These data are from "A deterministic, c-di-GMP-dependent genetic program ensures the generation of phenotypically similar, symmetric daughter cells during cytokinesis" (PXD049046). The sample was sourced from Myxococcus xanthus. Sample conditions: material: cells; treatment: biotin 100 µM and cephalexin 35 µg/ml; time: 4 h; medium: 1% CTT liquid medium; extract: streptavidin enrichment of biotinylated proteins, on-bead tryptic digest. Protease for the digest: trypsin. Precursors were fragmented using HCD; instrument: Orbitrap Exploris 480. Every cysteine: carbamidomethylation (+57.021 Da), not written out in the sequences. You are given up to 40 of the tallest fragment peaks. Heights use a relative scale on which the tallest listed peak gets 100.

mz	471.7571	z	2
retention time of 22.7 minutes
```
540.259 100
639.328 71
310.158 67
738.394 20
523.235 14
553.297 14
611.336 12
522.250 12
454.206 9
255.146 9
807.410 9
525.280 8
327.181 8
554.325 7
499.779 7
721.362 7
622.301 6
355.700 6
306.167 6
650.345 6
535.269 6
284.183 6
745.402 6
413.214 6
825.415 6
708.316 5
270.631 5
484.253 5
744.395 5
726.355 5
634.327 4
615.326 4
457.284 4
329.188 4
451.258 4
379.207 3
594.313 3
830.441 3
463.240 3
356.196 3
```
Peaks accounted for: b6(2+) = 413.214, p-NH3(2+) = 463.240, b3-H2O = 522.250, b3-NH3 = 523.235, int(AK[Biotin]V) = 525.280, b3 = 540.259, b4-NH3 = 622.301, b4 = 639.328, b5-NH3 = 721.362, b5 = 738.394, b6-H2O = 807.410, b6 = 825.415
Proposed peptide: NAK[Biotin]VVSV (90%)
Calculated mass: 941.5004 Da | Mass error: -0.8 ppm | Species: Myxococcus xanthus | Order not fixed by the main ion series: N1-K3